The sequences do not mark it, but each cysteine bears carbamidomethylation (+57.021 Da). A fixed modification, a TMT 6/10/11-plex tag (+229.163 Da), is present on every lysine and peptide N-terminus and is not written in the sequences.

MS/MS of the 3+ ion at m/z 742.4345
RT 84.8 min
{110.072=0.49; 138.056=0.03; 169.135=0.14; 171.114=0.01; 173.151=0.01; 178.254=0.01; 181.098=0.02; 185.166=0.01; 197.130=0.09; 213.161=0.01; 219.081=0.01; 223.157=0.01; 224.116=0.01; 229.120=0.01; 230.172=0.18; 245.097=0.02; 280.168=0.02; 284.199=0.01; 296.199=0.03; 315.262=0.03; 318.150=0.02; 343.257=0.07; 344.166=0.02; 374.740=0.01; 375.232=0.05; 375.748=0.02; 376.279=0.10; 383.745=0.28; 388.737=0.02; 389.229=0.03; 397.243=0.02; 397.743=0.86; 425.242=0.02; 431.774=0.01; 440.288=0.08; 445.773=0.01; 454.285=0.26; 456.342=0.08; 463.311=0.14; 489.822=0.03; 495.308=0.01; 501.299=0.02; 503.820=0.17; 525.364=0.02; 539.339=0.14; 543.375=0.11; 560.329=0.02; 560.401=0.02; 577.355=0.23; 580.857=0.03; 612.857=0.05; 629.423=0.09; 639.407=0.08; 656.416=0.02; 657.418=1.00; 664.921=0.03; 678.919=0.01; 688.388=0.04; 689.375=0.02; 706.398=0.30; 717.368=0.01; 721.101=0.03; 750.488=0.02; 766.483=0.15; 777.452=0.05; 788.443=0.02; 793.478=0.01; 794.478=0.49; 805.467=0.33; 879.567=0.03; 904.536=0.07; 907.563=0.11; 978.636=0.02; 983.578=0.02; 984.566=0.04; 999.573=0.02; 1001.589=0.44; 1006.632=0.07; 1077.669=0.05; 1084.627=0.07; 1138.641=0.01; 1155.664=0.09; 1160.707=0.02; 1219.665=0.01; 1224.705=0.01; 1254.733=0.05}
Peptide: LLSNHIVAM[+15.9949]PVVENSK
Est. probability: 0.99
Mods: oxidation on M9
Chemical formula: C93[13C]8H171N23[15N]2O28S
Precursor error: +7.3 ppm
Bond coverage: 15 of 15
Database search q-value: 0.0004
Protein's organism: Desulfitobacterium hafniense
Assigned peaks: 657.418 [b4], 397.743 [b5(2+)], 110.072 [H immonium], 794.478 [b5], 1001.589 [y7], 805.467 [y5], 706.398 [y4], 454.285 [b6(2+)], 577.355 [y3], 230.172 [whole tag], 503.820 [b7(2+)], 766.483 [a5], 169.135 [internal-PV-CO], 539.339 [b8(2+)], 463.311 [y2], 543.375 [b3], 907.563 [b6], 376.279 [y1], 1155.664 [y9-CH4SO], 197.130 [internal-PV], 629.423 [a4], 639.407 [b4-H2O], 456.342 [b2], 904.536 [y6], 1006.632 [b7], 343.257 [b1], 1084.627 [y8-CH4SO], 1077.669 [b8], 1254.733 [y10-CH4SO], 777.452 [b5-NH3], 612.857 [b9(2+)], 984.566 [y7-NH3], 688.388 [y4-H2O], 296.199 [internal-PVV], 721.101 [precursor-CH4SO(3+)], 315.262 [a1], 879.567 [a6], 389.229 [b5-NH3(2+)], 560.329 [y3-NH3], 1160.707 [b9-CH4SO], 689.375 [y4-NH3], 318.150 [internal-VAM[+15.9949]], 525.364 [b3-H2O], 425.242 [internal-PVVE], 501.299 [y7(2+)], 978.636 [a7], 245.097 [internal-M[+15.9949]P], 344.166 [internal-M[+15.9949]PV], 983.578 [y7-H2O], 388.737 [b5-H2O(2+)], 788.443 [y5-NH3], 1224.705 [b9], 213.161 [internal-IV], 229.120 [internal-VE], 284.199 [internal-IVA], 171.114 [internal-VA], 219.081 [internal-AM[+15.9949]], 223.157 [y2-H2O(2+)], 1219.665 [y9], 445.773 [b6-NH3(2+)], 495.308 [b7-NH3(2+)], 185.166 [internal-IV-CO]

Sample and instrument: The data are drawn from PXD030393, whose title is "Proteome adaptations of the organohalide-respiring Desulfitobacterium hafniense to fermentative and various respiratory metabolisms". Species of origin: Desulfitobacterium hafniense DCB-2. Sample details: strain: DCB-2; material: cells; extract: OFF-Gel peptide fraction; fraction: 09. The proteins were cleaved with trypsin. Acquisition details: instrument Orbitrap Fusion Lumos, fragmentation HCD.